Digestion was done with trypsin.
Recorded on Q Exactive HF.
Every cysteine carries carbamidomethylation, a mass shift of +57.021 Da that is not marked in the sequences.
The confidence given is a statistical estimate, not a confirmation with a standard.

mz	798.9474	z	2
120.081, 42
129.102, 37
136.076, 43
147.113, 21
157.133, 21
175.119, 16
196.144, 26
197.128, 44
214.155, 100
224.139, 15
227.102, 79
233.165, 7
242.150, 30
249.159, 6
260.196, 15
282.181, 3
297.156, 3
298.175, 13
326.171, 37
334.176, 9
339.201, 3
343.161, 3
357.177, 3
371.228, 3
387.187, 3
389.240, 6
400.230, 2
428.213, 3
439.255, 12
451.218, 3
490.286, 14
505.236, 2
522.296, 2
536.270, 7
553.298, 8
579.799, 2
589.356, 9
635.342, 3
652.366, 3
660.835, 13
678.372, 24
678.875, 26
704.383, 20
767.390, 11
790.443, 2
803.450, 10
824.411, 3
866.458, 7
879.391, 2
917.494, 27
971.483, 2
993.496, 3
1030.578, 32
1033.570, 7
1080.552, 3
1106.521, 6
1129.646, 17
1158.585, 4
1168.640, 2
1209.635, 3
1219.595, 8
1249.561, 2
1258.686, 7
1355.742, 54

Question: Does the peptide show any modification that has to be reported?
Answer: No, there is none to report.

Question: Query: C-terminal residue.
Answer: K = lysine.

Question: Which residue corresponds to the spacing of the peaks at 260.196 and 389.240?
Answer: The residue matching the gap of 129.044 is glutamate (E), residue mass 129.043.

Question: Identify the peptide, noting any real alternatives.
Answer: QIPEVLNVDVTELK (confidence 99%)

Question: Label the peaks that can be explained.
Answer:
mz,ion
129.102,y(1)-H2O
147.113,y(1)
214.155,a(2)
224.139,b(2)-H2O
227.102,internal PE
242.150,b(2)
260.196,y(2)
326.171,internal PEV
339.201,b(3)
371.228,y(3)-H2O
389.240,y(3)
428.213,internal NVDV
439.255,internal IPEV
451.218,b(4)-NH3
490.286,y(4)
553.298,internal PEVLN
589.356,y(5)
652.366,internal PEVLNV
678.372,y(12)++
678.875,y(12)++ iso1
704.383,y(6)
803.450,y(7)
917.494,y(8)
1030.578,y(9)
1129.646,y(10)
1258.686,y(11)
1355.742,y(12)

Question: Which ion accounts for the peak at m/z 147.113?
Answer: The peak at m/z 147.113 is assigned to y(1), which represents the last residue (K), charge 1+.

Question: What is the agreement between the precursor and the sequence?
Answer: Calculated m/z 798.9458 implies an error of +2.0 ppm.

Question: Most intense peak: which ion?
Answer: Ion a(2) is the peak at m/z 214.155: the first 2 residues (QI), charge 1+, minus CO.

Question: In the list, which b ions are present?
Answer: b2 and b3.